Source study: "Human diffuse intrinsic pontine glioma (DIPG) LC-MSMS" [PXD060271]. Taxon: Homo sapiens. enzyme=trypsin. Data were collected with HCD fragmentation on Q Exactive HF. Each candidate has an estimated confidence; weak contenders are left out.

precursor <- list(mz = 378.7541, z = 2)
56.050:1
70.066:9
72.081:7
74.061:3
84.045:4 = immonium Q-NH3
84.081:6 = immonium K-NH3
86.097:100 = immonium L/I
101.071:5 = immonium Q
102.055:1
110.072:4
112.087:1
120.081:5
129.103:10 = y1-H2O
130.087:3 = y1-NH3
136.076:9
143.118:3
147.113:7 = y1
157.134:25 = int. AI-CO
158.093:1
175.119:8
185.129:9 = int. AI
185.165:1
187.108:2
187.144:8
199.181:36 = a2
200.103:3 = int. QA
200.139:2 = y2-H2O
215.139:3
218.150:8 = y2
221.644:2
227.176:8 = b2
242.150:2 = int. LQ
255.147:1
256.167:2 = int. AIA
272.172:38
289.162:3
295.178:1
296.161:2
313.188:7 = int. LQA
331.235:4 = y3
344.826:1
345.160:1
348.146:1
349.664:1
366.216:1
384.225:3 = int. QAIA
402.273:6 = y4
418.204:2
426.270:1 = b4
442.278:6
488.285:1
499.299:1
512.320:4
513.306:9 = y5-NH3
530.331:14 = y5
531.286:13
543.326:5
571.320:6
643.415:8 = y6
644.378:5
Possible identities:
- LLQAIAK (99%)
Modifications: none
Formula: C35H65N9O9
Calculated monoisotopic mass: 755.4905 Da
Precursor error: +4.1 ppm
Backbone bonds with an ion: 6 of 6
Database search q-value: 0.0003